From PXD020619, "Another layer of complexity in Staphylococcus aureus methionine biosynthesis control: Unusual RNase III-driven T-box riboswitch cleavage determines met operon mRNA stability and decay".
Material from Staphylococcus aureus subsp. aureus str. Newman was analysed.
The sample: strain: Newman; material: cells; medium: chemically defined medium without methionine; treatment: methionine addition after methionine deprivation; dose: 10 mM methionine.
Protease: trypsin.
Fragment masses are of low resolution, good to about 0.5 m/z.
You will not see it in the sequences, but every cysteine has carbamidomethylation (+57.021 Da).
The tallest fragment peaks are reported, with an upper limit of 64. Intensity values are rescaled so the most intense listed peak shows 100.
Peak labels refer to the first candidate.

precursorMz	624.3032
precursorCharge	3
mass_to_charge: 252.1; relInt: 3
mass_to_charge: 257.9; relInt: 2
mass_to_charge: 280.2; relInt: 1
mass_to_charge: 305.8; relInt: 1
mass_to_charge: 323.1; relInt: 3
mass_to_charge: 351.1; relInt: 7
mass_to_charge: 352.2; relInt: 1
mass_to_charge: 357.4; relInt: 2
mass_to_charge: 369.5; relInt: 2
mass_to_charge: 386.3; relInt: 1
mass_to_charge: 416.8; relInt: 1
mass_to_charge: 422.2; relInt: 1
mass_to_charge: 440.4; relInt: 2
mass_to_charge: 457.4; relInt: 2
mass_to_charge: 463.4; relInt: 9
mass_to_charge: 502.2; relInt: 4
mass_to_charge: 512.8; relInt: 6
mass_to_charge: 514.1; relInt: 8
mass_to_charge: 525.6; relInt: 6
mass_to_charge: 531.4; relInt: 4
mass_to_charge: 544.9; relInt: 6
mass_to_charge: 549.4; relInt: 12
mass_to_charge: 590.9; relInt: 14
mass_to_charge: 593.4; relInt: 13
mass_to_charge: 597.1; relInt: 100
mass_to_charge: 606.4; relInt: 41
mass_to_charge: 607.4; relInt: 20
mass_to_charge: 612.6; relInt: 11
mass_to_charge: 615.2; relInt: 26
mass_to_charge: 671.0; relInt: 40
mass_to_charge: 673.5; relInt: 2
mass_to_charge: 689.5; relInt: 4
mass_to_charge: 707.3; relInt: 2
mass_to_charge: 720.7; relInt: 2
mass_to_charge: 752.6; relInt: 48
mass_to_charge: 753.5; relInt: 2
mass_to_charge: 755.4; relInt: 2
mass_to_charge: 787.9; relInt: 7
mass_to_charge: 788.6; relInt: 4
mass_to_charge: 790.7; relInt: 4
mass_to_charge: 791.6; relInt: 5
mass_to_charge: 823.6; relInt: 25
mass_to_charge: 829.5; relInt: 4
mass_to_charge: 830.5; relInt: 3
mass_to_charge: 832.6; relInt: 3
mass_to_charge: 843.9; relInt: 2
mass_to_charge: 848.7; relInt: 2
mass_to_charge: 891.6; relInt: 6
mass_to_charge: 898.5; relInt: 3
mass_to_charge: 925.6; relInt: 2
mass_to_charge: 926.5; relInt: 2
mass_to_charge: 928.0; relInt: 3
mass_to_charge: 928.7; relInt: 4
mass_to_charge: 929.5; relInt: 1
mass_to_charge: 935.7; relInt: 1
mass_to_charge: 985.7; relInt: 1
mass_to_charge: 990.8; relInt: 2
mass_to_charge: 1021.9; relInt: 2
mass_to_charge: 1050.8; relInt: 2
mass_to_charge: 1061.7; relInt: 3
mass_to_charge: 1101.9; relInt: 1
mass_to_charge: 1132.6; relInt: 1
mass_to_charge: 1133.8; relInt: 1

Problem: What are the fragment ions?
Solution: 593.4 [y5] | 463.4 [y8(2+) +GM[Oxidation]K] | 512.8 [y9(2+) +V] | 590.9 [y11(2+) +GV] | 671.0 [y12(2+) +C] | 752.6 [y13(2+) +Y] | 787.9 [y14(2+) +A] | 823.6 [y15(2+) +A] | 549.4 [y15(3+)] | 531.4 [b5] | 351.1 [b4-NH3] | 352.2 [b4-NH3+i]

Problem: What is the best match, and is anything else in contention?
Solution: QPAAYCGVVGM[Oxidation]KPTYGR (99%)